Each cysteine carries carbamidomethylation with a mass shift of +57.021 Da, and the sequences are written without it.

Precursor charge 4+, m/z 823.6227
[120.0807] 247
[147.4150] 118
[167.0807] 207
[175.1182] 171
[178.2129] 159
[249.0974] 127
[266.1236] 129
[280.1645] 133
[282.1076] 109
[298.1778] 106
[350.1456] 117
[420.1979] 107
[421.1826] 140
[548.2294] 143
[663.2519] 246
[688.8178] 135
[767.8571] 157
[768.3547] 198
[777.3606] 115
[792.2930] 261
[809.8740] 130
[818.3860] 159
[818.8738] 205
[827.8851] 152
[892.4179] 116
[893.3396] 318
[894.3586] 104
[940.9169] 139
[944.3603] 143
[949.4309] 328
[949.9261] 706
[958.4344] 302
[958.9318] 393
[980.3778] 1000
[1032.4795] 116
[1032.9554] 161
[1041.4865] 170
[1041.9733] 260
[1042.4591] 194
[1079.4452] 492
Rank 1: QHTAPVSPHSTFFDTFDPSLVSTEDEEDR (confidence 0.90)
PTMs: none
Molecular formula: C143H207N37O53
Theoretical neutral mass: 3290.4640 Da
Mass error: -0.7 ppm
Bond coverage: 9 of 28
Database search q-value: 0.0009
Observed mass: 3290.462 Da
Peak annotations:
- 980.3778: y8
- 949.9261: b17-17^2
- 1079.4452: y9
- 958.9318: b17^2 iso1
- 949.4309: b17-18^2
- 893.3396: y7
- 958.4344: b17^2
- 792.2930: y6
- 1041.9733: b19-17^2
- 120.0807: imm(F)
- 663.2519: y5
- 818.8738: b15-17^2
- 768.3547: b14-17^2
- 1042.4591: b19-17^2 iso1
- 175.1182: y1
- 1041.4865: b19-18^2
- 767.8571: b14-18^2
- 548.2294: y4
- 421.1826: b4-17
- 688.8178: y12^2
- 280.1645: int PSL-18
- 266.1236: b2
- 249.0974: b2-17
- 350.1456: b3-17
- 892.4179: b16-17^2
- 420.1979: b4-18
- 298.1778: int PSL

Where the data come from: Recorded for this sample: run type: standard; material: synthetic tryptic peptide pool. The peptide ions were fragmented by HCD; the mass spectrometer was Orbitrap Fusion ETD. No biological sample was used; the peptides were synthesised.